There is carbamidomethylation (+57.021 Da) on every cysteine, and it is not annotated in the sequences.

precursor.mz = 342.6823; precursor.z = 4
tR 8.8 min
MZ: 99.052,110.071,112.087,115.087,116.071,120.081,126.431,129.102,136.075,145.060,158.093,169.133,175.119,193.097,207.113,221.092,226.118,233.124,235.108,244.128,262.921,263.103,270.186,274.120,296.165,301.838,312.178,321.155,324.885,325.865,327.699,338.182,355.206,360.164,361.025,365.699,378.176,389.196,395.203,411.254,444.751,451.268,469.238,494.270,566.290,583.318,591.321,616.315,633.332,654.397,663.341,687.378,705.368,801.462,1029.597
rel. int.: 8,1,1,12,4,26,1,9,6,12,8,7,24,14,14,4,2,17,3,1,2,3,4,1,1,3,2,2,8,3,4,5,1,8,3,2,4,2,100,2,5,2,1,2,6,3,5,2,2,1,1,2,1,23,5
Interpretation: GSFDKKNPVGYR
Confidence in the match: 99%
Other candidates: n/a
PTMs: none
Chemical formula: C61H94N18O18
Monoisotopic mass: 1366.6993 Da
Matched intensity: 61%
Backbone bonds with an ion: 7 of 11
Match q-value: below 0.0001
Protein: Pyrroloquinoline quinone-dependent pyranose dehydrogenase beta-propeller domain-containing protein (SMACR_09305, A0A8S8ZWW0)
Location: 356-367
Protein's organism: Sordaria macrospora
Observed mass: 1366.700 Da
Order not shown by the fragments: G1-S2, F3-K6
Peak annotations:
y1: 175.119
y2: 338.182
y3: 395.203
y4: 494.270
y5: 591.321
y5²⁺: 296.165
y6: 705.368
b2: 145.060
b6: 663.341
b7²⁺: 389.196
y1-NH3: 158.093
y2-NH3: 321.155
y3-NH3: 378.176
b3-H2O: 274.120
internal GY-CO: 193.097
internal SF-CO: 207.113
internal GY: 221.092
internal SF: 235.108
internal DK: 244.128
internal FD: 263.103
imm(R-NH3): 112.087
imm(F): 120.081
imm(Y): 136.075

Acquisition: This one is from Sordaria macrospora. Experimental condition: strain: R19027 (wild type); genotype: wild type; genome: PRJNA391581; material: mycelium; time: 7 days; medium: BMM liquid medium; method: trypsin digestion, pH 8. Protease used: trypsin.